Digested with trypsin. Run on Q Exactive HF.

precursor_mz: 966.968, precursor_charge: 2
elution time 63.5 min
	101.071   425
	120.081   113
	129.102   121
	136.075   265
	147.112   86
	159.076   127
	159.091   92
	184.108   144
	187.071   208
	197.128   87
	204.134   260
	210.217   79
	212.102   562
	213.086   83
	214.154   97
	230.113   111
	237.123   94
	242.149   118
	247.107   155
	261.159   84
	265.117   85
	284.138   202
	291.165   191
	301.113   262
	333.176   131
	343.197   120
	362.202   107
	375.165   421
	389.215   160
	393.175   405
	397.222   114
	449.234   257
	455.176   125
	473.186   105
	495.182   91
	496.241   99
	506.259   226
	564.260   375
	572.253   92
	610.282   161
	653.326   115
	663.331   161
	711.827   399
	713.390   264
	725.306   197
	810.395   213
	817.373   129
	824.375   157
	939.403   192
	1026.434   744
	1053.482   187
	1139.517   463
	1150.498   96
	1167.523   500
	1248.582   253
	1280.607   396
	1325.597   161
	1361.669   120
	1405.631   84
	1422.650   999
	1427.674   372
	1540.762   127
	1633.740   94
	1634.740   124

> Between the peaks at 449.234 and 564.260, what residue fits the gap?
Delta = 115.026; match: aspartate (D) (residue mass 115.027).

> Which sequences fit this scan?
YTQLFINNEFVDSASGK
Confidence in the match: 99%
Next best: none

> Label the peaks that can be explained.
y1 +K = 147.112, y2 +G = 204.134, y3 +S = 291.165, y4 +A = 362.202, y5 +S = 449.234, y6 +D = 564.260, y7 +V = 663.331, y8 +F = 810.395, y10 +NE = 1053.482, y11 +N = 1167.523, y12 +I = 1280.607, y13 +F = 1427.674, y14 +L = 1540.762, b2 +YT = 265.117, b3 +Q = 393.175, b4 +L = 506.259, b5 +F = 653.326, y1-H2O = 129.102, y11-NH3 = 1150.498, b2-H2O = 247.107, b3-H2O = 375.165, a2 = 237.123, int(TQL) = 343.197, int(QLF) = 389.215, immonium Q = 101.071, immonium F = 120.081, immonium Y = 136.075

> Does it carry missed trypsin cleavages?
Missed cleavages: none.

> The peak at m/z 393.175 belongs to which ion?
That peak, m/z 393.175, is b3: the first 3 residues (YTQ), charge 1+.